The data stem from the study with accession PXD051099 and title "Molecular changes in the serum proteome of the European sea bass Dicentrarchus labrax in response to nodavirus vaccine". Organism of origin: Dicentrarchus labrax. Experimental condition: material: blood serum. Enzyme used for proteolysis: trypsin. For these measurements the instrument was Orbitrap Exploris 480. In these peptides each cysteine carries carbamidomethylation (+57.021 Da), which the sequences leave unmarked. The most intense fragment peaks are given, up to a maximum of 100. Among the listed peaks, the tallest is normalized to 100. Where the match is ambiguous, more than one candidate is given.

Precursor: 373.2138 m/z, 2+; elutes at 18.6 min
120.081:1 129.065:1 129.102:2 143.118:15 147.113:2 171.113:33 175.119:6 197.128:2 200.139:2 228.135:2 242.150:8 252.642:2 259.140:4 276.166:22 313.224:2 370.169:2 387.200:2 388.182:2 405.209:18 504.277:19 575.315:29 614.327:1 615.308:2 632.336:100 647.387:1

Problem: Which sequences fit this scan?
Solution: LGAVETR [0.99]

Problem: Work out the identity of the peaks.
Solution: [(129.065, "internal GA"), (143.118, "a2"), (171.113, "b2"), (175.119, "y1"), (228.135, "internal GAV"), (242.150, "b3"), (252.642, "y4++"), (259.140, "y2-NH3"), (276.166, "y2"), (387.200, "y3-H2O"), (388.182, "y3-NH3"), (405.209, "y3"), (504.277, "y4"), (575.315, "y5"), (614.327, "y6-H2O"), (615.308, "y6-NH3"), (632.336, "y6")]

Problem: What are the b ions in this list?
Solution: b2 and b3.

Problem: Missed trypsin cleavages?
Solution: Count: 0.